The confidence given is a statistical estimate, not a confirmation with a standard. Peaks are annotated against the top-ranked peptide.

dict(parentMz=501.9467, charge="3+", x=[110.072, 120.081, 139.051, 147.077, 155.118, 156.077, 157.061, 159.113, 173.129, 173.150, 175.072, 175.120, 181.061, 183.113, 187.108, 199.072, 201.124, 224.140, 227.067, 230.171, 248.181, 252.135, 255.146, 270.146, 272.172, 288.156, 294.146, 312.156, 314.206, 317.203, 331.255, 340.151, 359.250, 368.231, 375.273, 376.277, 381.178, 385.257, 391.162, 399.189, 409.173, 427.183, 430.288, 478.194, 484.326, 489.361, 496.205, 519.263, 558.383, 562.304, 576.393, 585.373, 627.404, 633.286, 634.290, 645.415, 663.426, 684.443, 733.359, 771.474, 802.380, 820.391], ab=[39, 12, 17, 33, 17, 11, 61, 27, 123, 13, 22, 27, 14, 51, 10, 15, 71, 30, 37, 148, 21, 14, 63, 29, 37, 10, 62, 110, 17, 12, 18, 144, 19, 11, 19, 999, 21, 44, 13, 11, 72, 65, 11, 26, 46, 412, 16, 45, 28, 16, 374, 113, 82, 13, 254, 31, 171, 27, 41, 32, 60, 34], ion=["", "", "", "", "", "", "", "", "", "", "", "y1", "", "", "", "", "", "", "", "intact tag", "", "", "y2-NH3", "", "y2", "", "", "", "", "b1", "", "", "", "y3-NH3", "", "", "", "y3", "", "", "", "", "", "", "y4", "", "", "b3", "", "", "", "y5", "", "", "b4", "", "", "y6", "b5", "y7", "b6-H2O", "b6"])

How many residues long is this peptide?
It contains 12 residues.

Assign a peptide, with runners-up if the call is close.
[TMT6plex]-SSDN[Deamidated]VSVTVLPR
Conf.: very strong
Other contenders: none

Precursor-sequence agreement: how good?
We calculate m/z 501.9454, so the error is +2.6 ppm.

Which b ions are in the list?
b1, b3, b4, b5 and b6.

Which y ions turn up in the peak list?
y1, y2, y3, y4, y5, y6 and y7.